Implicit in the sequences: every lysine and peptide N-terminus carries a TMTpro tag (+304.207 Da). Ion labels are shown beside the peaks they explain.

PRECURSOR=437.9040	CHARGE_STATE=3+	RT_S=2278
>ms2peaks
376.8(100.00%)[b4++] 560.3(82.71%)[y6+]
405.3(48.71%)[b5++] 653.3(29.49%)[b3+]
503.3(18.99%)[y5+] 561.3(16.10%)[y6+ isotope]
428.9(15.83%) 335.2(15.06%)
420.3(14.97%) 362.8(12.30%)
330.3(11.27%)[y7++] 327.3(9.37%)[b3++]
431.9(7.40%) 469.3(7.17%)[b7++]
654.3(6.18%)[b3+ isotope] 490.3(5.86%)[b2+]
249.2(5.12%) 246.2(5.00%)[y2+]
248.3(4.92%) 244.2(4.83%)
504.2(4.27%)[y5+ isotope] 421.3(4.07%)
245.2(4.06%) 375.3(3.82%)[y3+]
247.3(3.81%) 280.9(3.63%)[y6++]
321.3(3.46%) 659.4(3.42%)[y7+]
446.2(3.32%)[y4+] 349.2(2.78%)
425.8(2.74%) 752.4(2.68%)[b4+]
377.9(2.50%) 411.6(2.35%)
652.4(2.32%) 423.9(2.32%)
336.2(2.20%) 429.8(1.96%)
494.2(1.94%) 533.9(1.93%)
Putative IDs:
  GQYVGGAEAR | 0.99
Formula: C50[13C]7H91N15[15N]2O18; Monoisotopic mass: 1310.6904 Da; Matched intensity: 75%; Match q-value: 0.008; From protein: Streptavidin (P22629); Species: Streptomyces avidinii; Measured neutral mass: 1310.690 Da; Specificity: one end was not made by the enzyme

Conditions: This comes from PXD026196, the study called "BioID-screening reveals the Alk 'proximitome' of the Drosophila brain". This sample is of Drosophila melanogaster origin. Sample details: material: larval brain; extract: streptavidin pull-down of biotinylated proteins. The digestion used trypsin. Mass spectrometer Orbitrap Fusion Lumos, fragmentation CID. Expect fragment mass errors of up to 0.5 m/z.